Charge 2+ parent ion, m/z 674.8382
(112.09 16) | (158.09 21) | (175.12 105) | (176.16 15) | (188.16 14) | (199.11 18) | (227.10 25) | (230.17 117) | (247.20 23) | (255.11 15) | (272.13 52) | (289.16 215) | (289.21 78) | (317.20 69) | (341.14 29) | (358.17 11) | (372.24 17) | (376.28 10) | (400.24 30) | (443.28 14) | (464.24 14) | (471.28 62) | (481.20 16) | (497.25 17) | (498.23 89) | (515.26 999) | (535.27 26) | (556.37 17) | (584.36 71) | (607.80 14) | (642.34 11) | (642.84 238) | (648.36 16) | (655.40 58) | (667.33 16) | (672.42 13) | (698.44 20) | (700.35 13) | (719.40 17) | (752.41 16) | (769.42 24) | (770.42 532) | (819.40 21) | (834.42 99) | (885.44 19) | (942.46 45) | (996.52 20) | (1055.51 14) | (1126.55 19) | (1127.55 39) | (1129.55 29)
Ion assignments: 112.09 = R-17 immonium, 158.09 = y1-17, 175.12 = y1, 199.11 = internal PE-28, 227.10 = internal PE, 230.17 = cleaved tag, 272.13 = y2-17, 289.16 = y2, 289.21 = a1, 317.20 = b1, 341.14 = internal PEN, 400.24 = b2-64, 464.24 = b2, 471.28 = b3-64, 497.25 = y4-18, 498.23 = y4-17, 515.26 = y4, 535.27 = b3, 584.36 = b4-64, 642.84 = parent-64^2, 648.36 = b4, 655.40 = b5-64, 719.40 = b5, 770.42 = b6-64, 834.42 = b6, 885.44 = y8, 996.52 = b8-64
Best candidate: (+229.16)-SM(+15.99)ALADPENR
Assignment confidence: 0.99
Modified residues: a TMT 6/10/11-plex tag on the N-terminus and oxidation on M2
Chemical formula: C52[13C]4H94N15[15N]O20S
Theoretical neutral mass: 1347.6656 Da
Precursor error: -2.7 ppm
Explained intensity: 87%
Bond coverage: 8 of 9
Protein: Beta-1-syntrophin (SNTB1, A0A9L0SLM6)
Protein's organism: Equus caballus
Order taken from the database: P7-E8

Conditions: Source species: Equus caballus. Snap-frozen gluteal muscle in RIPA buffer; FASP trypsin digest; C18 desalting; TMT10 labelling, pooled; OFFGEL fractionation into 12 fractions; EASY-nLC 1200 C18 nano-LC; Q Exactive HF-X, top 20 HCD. Conditions of this sample: strain: Warmblood; material: gluteus medius muscle; mixed groups: myofibrillar myopathy and control horses in one TMT10 set; extract: RIPA buffer protein extract, tryptic peptides. Cleavage enzyme: trypsin.